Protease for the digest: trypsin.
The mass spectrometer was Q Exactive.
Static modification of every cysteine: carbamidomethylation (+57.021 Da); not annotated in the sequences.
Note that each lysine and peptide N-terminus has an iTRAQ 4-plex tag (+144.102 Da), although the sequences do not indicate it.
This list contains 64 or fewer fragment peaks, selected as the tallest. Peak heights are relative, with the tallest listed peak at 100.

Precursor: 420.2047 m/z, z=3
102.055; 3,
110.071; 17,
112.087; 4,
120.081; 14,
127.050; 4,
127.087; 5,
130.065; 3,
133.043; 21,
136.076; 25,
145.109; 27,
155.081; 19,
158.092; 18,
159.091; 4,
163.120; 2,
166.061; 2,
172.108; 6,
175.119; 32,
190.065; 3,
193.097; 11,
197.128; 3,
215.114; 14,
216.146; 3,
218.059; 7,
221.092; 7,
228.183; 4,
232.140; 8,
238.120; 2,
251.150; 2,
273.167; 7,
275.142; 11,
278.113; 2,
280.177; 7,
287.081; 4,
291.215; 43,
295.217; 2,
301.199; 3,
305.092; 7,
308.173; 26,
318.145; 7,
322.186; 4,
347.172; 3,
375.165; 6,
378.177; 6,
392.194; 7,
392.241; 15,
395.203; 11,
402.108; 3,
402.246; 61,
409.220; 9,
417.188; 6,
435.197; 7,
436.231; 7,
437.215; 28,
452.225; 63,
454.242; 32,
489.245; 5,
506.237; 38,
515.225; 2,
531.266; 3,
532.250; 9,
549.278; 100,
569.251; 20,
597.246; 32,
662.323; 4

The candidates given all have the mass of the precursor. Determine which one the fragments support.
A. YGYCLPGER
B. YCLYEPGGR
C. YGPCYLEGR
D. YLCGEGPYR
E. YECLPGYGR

Best fit: E

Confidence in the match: almost certain
Peak identities: 175.119: y(1); 232.140: y(2); 395.203: y(3); 452.225: y(4); 549.278: y(5); 275.142: y(5)++; 308.173: b(1); 437.215: b(2); 597.246: b(3); 158.092: y(1)-NH3; 215.114: y(2)-NH3; 378.177: y(3)-NH3; 435.197: y(4)-NH3; 532.250: y(5)-NH3; 280.177: a(1); 409.220: a(2); 569.251: a(3); 127.087: int(PG-CO); 155.081: int(PG); 193.097: int(GY-CO); 221.092: int(GY); 278.113: int(GYG); 318.145: int(PGY); 375.165: int(PGYG); 102.055: immonium E; 112.087: immonium R-NH3; 133.043: immonium C(cam); 136.076: immonium Y; 145.109: intact tag